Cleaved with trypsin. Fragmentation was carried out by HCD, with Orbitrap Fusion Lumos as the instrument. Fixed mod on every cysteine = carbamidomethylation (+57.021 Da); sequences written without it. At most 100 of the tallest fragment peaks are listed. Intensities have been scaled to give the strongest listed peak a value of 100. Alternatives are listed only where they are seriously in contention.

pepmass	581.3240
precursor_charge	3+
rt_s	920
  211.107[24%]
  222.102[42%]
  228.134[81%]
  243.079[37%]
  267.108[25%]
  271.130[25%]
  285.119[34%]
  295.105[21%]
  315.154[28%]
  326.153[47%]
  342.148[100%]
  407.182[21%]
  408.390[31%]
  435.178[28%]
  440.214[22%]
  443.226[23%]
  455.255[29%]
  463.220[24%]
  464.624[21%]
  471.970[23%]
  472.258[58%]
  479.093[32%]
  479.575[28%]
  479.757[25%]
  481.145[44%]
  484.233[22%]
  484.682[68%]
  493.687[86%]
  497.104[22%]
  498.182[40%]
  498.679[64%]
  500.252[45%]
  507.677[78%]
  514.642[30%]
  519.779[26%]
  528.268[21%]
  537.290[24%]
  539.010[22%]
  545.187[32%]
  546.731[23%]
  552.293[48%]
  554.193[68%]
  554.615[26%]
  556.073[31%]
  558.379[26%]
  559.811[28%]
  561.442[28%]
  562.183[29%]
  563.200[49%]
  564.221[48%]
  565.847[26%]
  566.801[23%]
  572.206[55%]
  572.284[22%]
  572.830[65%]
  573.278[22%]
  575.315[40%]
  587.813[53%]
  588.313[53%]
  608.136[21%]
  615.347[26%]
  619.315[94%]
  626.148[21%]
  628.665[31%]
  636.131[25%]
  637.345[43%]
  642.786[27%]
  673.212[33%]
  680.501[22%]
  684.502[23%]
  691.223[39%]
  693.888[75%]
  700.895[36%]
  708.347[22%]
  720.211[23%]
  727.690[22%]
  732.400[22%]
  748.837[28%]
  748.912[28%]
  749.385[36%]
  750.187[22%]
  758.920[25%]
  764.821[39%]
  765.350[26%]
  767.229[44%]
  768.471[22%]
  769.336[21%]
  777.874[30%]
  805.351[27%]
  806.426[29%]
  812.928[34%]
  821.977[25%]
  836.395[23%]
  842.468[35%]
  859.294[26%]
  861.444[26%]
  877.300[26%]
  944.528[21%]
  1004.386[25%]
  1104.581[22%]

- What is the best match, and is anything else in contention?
  VQQLVAK[+114.0429]ELGQTGTR
P(correct): 0.99

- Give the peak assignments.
  619.315: y6, 228.134: b2, 693.888: y12²⁺, 588.313: y10²⁺ M+1, 587.813: y10²⁺, 552.293: y9²⁺, 637.345: y11²⁺, 575.315: precursor-H2O³⁺, 748.912: y13-H2O²⁺, 861.444: y8, 211.107: b2-NH3, 732.400: y7

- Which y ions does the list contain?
  y6, y7, y8, y9, y10, y11 and y12.

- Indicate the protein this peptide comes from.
  Lipid droplet-regulating VLDL assembly factor AUP1 (AUP1, Q9Y679), residues 244 to 258.

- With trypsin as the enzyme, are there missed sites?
  Zero.